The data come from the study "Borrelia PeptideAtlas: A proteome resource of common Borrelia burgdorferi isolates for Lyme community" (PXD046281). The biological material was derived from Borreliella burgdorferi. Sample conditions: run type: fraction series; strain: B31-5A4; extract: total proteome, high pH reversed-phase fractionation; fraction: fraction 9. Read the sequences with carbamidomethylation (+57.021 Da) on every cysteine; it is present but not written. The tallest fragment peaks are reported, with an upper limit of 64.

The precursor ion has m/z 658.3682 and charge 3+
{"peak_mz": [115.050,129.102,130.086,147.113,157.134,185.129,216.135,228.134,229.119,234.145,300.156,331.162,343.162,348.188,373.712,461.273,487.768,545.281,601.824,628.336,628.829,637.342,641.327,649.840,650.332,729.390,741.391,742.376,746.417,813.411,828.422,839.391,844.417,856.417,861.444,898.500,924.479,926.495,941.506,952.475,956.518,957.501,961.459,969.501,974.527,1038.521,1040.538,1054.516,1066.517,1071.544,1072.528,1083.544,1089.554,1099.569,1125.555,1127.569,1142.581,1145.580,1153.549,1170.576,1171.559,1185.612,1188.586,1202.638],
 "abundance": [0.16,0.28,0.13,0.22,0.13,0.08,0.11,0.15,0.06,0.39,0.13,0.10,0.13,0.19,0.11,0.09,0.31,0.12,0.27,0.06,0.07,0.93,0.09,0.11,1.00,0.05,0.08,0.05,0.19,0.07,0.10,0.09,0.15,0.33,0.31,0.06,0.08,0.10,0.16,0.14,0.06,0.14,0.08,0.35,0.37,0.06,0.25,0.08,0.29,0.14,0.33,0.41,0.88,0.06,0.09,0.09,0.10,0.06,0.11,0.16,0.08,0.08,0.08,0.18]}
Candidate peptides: unassigned
Neutral mass: 1972.083 Da